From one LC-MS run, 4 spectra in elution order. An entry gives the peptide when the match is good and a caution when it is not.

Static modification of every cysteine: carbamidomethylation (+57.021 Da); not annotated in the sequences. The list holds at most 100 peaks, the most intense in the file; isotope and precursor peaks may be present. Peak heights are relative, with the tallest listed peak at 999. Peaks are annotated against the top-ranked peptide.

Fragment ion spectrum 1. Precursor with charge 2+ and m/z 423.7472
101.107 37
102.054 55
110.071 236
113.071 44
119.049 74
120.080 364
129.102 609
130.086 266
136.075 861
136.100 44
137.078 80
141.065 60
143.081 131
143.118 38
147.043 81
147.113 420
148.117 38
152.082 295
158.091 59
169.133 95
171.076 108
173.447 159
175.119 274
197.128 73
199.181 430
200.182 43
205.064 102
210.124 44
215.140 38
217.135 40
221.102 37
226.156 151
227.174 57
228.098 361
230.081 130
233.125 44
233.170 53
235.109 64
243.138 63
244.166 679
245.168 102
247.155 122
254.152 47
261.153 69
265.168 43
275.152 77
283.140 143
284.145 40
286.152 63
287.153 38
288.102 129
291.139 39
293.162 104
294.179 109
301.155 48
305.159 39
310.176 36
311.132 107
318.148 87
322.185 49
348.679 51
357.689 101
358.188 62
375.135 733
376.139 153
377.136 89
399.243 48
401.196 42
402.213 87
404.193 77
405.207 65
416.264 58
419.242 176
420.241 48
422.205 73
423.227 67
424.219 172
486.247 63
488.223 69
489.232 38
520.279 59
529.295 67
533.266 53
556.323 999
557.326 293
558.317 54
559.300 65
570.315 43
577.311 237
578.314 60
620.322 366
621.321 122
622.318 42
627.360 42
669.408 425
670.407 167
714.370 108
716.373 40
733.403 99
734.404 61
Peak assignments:
y1-NH3	158.091
y1	175.119
a2	199.181
a2 isotope	200.182
b2	227.174
y2-NH3	286.152
y3	416.264
y5-CH4SO	556.323
y5-CH4SO isotope	557.326
y5	620.322
y5 isotope	621.321
y6-CH4SO	669.408
y6-CH4SO isotope	670.407
y6-NH3	716.373
y6	733.403
y6 isotope	734.404
Shortlist:
#1 ILGM(+15.99)LQR | 45%

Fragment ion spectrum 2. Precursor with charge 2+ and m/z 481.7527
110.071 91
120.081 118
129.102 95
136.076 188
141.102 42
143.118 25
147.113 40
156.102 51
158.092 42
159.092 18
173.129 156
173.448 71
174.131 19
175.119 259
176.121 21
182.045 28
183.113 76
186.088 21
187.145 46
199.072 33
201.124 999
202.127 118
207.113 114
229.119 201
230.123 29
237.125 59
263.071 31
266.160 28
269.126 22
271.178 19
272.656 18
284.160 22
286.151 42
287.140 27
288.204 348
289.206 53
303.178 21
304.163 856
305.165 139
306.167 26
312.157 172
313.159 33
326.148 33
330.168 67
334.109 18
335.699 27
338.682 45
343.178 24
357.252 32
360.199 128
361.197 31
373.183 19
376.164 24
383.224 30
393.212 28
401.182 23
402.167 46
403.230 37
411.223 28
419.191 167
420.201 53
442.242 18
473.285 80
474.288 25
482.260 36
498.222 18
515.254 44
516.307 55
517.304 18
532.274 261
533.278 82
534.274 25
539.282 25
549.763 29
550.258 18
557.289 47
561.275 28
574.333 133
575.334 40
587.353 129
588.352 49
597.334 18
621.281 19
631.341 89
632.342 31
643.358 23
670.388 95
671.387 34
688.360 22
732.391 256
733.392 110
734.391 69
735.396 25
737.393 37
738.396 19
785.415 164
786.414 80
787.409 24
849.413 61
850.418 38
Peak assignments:
y1-NH3	158.092
y1	175.119
y1 isotope	176.121
a2	201.124
a2 isotope	202.127
b2	229.119
b2 isotope	230.123
y2-NH3	271.178
y2	288.204
y2 isotope	289.206
b3-CH4SO	312.157
b3-CH4SO isotope	313.159
int. DM(+15.99)A	334.109
y3	403.230
y5	587.353
y5 isotope	588.352
y6-CH4SO	670.388
y6-CH4SO isotope	671.387
y7-CH4SO	785.415
y7-CH4SO isotope	786.414
y7	849.413
y7 isotope	850.418
Shortlist:
#1 IDM(+15.99)ALDLR | 95%

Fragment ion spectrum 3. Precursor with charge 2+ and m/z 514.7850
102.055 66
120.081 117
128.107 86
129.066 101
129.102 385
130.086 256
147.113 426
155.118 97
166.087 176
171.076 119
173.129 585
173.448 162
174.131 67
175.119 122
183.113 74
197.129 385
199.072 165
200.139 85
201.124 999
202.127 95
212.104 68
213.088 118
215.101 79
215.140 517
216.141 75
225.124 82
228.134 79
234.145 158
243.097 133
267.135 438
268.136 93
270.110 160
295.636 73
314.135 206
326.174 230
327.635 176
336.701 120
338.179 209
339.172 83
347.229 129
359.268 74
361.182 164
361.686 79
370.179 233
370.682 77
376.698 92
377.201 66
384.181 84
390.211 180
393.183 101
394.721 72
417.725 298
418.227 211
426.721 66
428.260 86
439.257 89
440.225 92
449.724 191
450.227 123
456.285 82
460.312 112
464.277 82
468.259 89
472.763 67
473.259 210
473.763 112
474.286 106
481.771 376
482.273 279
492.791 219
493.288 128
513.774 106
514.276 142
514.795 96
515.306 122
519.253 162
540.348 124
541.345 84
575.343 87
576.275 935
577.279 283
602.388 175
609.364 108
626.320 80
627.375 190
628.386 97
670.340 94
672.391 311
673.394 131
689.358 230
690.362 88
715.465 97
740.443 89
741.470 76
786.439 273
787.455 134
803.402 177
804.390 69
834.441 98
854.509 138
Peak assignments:
a1	102.055
y1-H2O	129.102
y1-NH3	130.086
y1	147.113
a2	215.140
a2 isotope	216.141
b2-H2O	225.124
y2	234.145
y6++	336.701
b3-H2O	339.172
y3	347.229
y4	460.312
y5	575.343
y6	672.391
y6 isotope	673.394
y7	786.439
Shortlist:
#1 EINPDILSK | 98%

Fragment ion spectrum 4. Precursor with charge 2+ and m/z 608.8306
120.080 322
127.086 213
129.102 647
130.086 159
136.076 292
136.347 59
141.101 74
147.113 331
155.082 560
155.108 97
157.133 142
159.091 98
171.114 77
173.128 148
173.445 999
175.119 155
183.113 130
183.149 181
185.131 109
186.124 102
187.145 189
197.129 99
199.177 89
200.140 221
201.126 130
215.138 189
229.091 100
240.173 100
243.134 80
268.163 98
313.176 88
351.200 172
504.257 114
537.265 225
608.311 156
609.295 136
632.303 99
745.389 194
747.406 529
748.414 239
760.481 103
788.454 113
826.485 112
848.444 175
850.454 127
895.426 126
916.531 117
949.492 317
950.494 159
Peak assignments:
immonium F	120.080
a2	127.086
y1-H2O	129.102
y1-NH3	130.086
y1	147.113
b2	155.082
a3	240.173
b3	268.163
y3	351.200
y5	537.265
y7	747.406
y7 isotope	748.414
y8	848.444
y9	949.492
y9 isotope	950.494
Shortlist:
#1 GPITTPIGEGFK | 90%

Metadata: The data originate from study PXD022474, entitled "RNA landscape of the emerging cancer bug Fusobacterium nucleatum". Sample source (organism): Fusobacterium nucleatum subsp. nucleatum ATCC 23726. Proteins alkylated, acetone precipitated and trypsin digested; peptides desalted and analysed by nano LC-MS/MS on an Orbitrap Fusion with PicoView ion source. Sample details: strain: ATCC 23726. The protein sample was treated with trypsin for digestion. Recorded with HCD fragmentation (instrument: Orbitrap Fusion).